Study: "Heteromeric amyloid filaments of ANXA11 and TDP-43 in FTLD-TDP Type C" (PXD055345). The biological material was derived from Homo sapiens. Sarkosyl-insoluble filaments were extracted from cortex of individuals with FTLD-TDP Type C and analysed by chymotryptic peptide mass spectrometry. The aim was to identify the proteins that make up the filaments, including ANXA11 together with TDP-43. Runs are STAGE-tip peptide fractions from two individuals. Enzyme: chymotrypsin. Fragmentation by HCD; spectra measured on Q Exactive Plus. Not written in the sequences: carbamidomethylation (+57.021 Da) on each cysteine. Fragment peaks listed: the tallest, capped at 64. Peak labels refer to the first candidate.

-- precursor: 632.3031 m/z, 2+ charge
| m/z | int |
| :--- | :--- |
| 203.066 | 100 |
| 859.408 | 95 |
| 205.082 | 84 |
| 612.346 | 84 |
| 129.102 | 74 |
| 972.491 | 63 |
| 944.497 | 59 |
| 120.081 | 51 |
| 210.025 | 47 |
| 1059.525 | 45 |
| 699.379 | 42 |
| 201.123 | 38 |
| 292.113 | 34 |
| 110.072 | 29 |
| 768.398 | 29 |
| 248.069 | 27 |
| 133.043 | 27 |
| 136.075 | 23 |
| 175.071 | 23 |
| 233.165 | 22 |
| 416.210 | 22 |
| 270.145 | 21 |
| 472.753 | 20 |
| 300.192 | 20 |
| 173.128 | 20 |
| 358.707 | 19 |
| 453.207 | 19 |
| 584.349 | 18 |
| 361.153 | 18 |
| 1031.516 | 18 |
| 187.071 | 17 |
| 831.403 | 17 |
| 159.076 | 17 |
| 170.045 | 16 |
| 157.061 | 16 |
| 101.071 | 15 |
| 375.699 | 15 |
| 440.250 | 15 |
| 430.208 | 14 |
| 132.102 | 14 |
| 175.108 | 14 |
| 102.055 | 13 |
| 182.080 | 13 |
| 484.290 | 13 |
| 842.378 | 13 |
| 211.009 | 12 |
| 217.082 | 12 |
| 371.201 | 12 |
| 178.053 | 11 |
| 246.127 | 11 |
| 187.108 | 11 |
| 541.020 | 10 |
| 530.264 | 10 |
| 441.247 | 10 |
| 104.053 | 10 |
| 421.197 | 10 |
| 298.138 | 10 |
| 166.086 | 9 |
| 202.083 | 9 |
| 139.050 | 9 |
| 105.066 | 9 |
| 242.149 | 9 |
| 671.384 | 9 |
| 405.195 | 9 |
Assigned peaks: imm(Q) = 101.071, imm(C(cam)) = 133.043, y2-H2O = 187.071, a2 = 187.108, y2 = 205.082, y3 = 292.113, internal SCL = 361.153, b3 = 371.201, y4 = 405.195, b7-H2O++ = 421.197, b7++ = 430.208, b4 = 484.290, b9++ = 530.264, a5 = 584.349, b5 = 612.346, a6 = 671.384, b6 = 699.379, b7-NH3 = 842.378, b7 = 859.408, a8 = 944.497, b8 = 972.491, b9 = 1059.525
Leading candidate: VDRIQSCLSDA, probability 99%
Calculated monoisotopic mass: 1262.5925 Da
Share of listed intensity explained: 44%
Observed mass: 1262.592 Da
Order not shown by the fragments: V1-R3, D10-A11